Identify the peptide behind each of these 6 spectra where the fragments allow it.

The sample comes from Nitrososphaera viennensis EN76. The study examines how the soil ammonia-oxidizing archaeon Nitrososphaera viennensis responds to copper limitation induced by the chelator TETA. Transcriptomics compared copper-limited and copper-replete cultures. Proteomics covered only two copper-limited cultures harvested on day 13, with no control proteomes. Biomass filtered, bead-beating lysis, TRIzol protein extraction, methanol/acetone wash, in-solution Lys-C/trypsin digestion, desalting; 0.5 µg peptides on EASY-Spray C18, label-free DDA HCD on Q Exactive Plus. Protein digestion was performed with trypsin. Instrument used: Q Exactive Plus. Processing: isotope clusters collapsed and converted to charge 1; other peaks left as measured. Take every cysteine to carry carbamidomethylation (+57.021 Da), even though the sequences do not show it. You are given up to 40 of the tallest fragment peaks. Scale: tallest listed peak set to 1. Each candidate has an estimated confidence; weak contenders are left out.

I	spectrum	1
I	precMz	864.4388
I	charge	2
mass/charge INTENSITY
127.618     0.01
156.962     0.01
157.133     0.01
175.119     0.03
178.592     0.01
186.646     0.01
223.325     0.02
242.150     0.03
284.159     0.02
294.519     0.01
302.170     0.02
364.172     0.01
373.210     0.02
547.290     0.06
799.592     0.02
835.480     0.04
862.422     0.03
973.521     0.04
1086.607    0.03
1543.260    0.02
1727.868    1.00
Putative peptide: STLAFDTIYAEGQRR
How sure: 90%
Calculated monoisotopic mass: 1726.8638 Da; Error: -0.5 ppm; Explained intensity: 81%; Measured neutral mass: 1726.863 Da
Labelled peaks:
y1	175.119
b3-18	284.159
b3	302.170
b4	373.210
y9^2+	547.290
y7-17	862.422
prec	1727.868

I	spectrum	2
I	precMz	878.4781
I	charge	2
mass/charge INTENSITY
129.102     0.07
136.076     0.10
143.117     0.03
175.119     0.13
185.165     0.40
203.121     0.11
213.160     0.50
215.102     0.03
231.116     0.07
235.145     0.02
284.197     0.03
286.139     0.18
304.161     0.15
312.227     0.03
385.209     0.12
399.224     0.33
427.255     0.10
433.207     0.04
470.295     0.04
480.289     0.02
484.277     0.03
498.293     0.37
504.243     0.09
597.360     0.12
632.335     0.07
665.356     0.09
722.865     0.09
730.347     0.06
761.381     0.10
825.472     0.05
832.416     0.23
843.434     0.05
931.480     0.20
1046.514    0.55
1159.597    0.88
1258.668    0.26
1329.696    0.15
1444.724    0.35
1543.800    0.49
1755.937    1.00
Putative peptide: LVVDAVLDVAEKAEER
How sure: 99%
Calculated monoisotopic mass: 1754.9414 Da; Error: +0.1 ppm; Explained intensity: 80%; Measured neutral mass: 1754.942 Da
Labelled peaks:
y1	175.119
a2	185.165
b2	213.160
internal VD	215.102
internal AVL	284.197
internal VDA	286.139
y2	304.161
b3	312.227
internal VVDA	385.209
internal DAVL	399.224
b4	427.255
y3	433.207
a5	470.295
b5-18	480.289
b5	498.293
y4	504.243
b6	597.360
y5	632.335
y12^2+	665.356
y13^2+	722.865
y6	761.381
b8	825.472
y7	832.416
y8	931.480
y9	1046.514
y10	1159.597
y11	1258.668
y12	1329.696
y13	1444.724
y14	1543.800

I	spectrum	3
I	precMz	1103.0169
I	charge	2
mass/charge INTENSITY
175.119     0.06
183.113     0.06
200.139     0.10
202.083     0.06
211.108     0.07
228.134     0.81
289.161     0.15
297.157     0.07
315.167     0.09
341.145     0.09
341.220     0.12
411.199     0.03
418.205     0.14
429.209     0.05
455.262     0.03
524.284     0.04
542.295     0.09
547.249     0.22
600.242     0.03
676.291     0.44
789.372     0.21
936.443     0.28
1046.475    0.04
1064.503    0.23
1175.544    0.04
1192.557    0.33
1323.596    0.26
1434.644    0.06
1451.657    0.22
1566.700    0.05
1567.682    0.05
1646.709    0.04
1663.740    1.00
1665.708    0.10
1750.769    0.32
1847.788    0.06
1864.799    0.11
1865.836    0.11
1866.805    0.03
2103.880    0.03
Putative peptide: ININSPDQMQQFIEEENR
How sure: 99%
Calculated monoisotopic mass: 2204.0168 Da; Error: +1.1 ppm; Explained intensity: 93%; Measured neutral mass: 2204.019 Da
Labelled peaks:
y1	175.119
a2	200.139
internal NS	202.083
b2-17	211.108
b2	228.134
y2	289.161
internal INS-18	297.157
internal INS	315.167
internal PDQ	341.145
b3	341.220
y3	418.205
internal NINS	429.209
b4	455.262
b5-18	524.284
b5	542.295
y4	547.249
internal PDQMQ	600.242
y5	676.291
y6	789.372
y7	936.443
y17^2+	1046.475
y8	1064.503
y9-17	1175.544
y9	1192.557
y10	1323.596
y11-17	1434.644
y11	1451.657
y12	1566.700
y13-17	1646.709
y13	1663.740
y14	1750.769
y15-17	1847.788
y15	1864.799

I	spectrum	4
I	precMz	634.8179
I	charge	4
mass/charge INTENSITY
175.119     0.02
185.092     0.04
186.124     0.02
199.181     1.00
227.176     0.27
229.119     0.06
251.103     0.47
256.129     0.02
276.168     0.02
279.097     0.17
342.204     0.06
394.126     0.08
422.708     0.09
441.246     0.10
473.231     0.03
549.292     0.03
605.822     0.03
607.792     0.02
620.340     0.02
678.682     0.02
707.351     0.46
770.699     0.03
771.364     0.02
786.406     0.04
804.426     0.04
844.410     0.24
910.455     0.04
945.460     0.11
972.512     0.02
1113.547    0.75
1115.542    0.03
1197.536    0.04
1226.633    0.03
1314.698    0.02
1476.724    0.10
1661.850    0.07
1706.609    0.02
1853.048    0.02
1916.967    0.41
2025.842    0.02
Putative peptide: IIDYDPSAGKYSLPATHASCLTR
How sure: 99%
Calculated monoisotopic mass: 2535.2428 Da; Error: -0.1 ppm; Explained intensity: 92%; Measured neutral mass: 2535.242 Da
Labelled peaks:
y1	175.119
internal PS	185.092
y3-18^2+	186.124
a2	199.181
b2	227.176
internal ID	229.119
internal YS	251.103
internal PSA	256.129
y2	276.168
internal DY	279.097
b3	342.204
internal DYD	394.126
y7^2+	422.708
internal PSAGK	441.246
y8^2+	473.231
y6	707.351
y21^3+	770.699
y7	844.410
y17^2+	910.455
y8	945.460
y10	1113.547
y11	1226.633
y13	1476.724
y15	1661.850
y18	1916.967

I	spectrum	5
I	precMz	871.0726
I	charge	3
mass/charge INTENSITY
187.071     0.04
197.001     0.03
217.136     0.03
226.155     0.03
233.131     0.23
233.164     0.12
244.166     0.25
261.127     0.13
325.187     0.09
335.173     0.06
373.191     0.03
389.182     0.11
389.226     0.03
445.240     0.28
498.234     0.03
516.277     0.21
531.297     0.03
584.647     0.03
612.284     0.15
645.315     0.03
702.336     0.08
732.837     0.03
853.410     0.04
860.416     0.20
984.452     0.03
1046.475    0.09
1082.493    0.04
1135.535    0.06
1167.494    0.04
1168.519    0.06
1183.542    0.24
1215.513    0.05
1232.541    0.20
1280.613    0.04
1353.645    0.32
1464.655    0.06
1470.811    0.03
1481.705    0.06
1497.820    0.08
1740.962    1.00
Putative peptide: FIQMTDKGDMLVGEGEGTGEAPNSK
How sure: 90%
Calculated monoisotopic mass: 2610.1942 Da; Error: +0.7 ppm; Explained intensity: 30%; Measured neutral mass: 2610.196 Da
Labelled peaks:
a2	233.164
internal IQM	373.191
b3	389.226
y4	445.240
y5	516.277
y6	645.315
y7	702.336
y9	860.416
y11	1046.475
b10	1167.494
y13-17	1215.513
y13	1232.541
b11	1280.613

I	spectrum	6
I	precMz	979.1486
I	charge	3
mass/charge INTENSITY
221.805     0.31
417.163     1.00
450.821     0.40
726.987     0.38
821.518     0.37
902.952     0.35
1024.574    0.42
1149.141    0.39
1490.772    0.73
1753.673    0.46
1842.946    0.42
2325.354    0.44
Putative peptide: SDVDIAIGCGATWVATYMGISDIHLAAK
How sure: 60%
Alternatives: another sequence or form 40%
Measured neutral mass: 2934.424 Da
Labelled peaks:
b4	417.163
y10	1024.574
y14	1490.772